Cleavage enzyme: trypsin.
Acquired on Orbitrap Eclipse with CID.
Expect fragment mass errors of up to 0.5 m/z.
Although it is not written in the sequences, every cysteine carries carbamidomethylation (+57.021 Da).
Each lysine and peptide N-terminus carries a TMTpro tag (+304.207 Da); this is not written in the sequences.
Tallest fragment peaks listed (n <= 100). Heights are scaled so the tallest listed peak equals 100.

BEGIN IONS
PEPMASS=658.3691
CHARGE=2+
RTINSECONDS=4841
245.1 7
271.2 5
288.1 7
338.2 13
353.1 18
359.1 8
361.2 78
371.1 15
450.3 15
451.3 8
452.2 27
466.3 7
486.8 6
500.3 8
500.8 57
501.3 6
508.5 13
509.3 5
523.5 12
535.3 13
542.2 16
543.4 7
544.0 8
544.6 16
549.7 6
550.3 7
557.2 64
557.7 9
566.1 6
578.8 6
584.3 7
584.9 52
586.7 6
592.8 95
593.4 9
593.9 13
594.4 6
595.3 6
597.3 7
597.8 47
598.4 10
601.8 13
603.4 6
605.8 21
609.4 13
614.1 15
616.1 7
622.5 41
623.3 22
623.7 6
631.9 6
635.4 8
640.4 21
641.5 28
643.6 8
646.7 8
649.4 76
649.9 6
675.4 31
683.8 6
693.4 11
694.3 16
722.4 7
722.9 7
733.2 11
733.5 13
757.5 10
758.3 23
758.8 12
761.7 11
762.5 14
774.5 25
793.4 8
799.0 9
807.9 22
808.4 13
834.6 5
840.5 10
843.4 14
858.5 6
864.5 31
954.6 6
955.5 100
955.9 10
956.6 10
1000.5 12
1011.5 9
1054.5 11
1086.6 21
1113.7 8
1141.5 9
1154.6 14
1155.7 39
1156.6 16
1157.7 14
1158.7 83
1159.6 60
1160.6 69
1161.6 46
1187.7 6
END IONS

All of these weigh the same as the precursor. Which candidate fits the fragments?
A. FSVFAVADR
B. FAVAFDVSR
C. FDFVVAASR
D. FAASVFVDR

Option B: FAVAFDVSR. Tally of matched b and y ions: 5 for A, 13 for B, 4 for C and 9 for D.

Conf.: 0.99
Fragment annotation:
245.1	y_2-NH3
361.2	y_3
452.2	b_1
622.5	b_3
623.3	y_5
649.4	p-H2O++
675.4	b_4-H2O
693.4	b_4
694.3	y_6
793.4	y_7
840.5	b_5
864.5	y_8
955.5	b_6
1054.5	b_7
1141.5	b_8